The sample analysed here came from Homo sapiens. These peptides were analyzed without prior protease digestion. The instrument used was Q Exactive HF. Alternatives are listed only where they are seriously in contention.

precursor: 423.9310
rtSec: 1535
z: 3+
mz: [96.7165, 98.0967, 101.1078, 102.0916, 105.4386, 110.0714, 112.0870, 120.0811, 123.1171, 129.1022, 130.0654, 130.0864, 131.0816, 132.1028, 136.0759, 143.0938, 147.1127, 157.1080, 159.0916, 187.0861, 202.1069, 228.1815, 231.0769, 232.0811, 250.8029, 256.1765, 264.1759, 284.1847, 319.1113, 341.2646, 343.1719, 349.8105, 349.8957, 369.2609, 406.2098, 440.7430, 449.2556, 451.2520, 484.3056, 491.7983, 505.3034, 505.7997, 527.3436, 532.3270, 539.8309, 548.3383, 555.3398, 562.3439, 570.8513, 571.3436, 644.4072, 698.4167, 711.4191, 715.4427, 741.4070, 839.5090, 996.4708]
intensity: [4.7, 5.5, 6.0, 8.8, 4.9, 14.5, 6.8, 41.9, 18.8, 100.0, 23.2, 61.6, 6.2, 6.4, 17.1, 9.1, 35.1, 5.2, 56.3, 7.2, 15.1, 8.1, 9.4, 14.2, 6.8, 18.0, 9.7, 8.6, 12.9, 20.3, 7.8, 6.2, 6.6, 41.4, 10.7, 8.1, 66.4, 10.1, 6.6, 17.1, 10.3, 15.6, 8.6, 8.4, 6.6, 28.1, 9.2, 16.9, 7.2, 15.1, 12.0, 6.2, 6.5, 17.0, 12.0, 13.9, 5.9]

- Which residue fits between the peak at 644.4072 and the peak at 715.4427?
  Observed difference: 71.0355. Matching residue: alanine (A). Residue mass: 71.0371.

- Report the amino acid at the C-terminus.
  Lysine [K].

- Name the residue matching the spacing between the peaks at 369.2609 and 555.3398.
  A residue mass of 186.0793, that of tryptophan (W), matches the observed gap of 186.0789.

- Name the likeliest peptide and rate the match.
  {"RVLWADRLLK": "99%"}

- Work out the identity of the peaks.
  immonium K = 101.1078, immonium R-NH3 = 112.0870, b2-NH3++ = 120.0811, y1-H2O = 129.1022, y1-NH3 = 130.0864, y1 = 147.1127, immonium W = 159.0916, a2 = 228.1815, b2 = 256.1765, a3 = 341.2646, internal ADR = 343.1719, b3 = 369.2609, b7-NH3++ = 440.7430, b7++ = 449.2556, b8++ = 505.7997, a4 = 527.3436, y9-H2O++ = 548.3383, b4 = 555.3398, b9++ = 562.3439, y5 = 644.4072, y6-NH3 = 698.4167, y6 = 715.4427, b6 = 741.4070